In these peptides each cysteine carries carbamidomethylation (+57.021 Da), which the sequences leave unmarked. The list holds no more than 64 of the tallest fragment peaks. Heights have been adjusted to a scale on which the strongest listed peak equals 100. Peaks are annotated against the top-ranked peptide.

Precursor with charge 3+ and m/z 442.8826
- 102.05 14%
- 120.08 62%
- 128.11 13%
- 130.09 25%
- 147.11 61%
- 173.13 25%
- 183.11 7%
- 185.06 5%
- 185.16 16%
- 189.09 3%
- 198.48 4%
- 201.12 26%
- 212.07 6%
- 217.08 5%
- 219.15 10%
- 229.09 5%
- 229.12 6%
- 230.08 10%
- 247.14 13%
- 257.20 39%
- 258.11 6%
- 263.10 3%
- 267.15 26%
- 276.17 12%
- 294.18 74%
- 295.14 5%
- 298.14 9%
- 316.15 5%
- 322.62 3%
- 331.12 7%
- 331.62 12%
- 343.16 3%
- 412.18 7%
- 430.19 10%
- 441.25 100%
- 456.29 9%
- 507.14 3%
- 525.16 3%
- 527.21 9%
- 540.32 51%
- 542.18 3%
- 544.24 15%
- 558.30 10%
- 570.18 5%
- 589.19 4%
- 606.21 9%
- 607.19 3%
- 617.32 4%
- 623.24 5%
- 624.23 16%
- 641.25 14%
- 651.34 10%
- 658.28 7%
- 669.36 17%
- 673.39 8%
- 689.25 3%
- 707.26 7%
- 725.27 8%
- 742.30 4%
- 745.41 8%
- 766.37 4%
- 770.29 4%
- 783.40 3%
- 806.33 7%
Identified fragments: 147.11 y1 +K | 294.18 y2 +F | 441.25 y3 +F | 540.32 y4 +V | 669.36 y5 +E | 783.40 y6 +N | 201.12 b2 +VT | 316.15 b3 +D | 430.19 b4 +N | 544.24 b5 +N | 658.28 b6 +N | 130.09 y1-NH3 | 276.17 y2-H2O | 651.34 y5-H2O | 766.37 y6-NH3 | 183.11 b2-H2O | 298.14 b3-H2O | 412.18 b4-H2O | 527.21 b5-NH3 | 641.25 b6-NH3 | 770.29 b7-NH3 | 173.13 a2 | 189.09 internal-TD-CO | 217.08 internal-TD | 219.15 internal-VF-CO | 229.09 internal-NN | 229.12 internal-EV | 230.08 internal-DN | 247.14 internal-VF | 267.15 internal-FF-CO | 295.14 internal-FF | 331.12 internal-TDN | 343.16 internal-NEV | 120.08 Imm-F
Proposed peptides:
1. VTDNNNEVFFK, probability 99%
From protein: Ubiquitin-like domain-containing protein (SMACR_08473, A0A8S8ZGP5); Protein positions: 27-37; Observed mass: 1325.626 Da; Order taken from the database: V1-T2

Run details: Source organism: Sordaria macrospora. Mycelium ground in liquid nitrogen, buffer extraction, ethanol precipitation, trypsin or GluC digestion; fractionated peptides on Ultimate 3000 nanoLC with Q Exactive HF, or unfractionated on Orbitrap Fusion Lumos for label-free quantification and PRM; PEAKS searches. Sample conditions: strain: R19027 (wild type); genotype: wild type; genome: PRJNA391581; material: mycelium; time: 7 days; medium: BMM liquid medium; method: trypsin digestion, pH 8. Digestion enzyme: trypsin.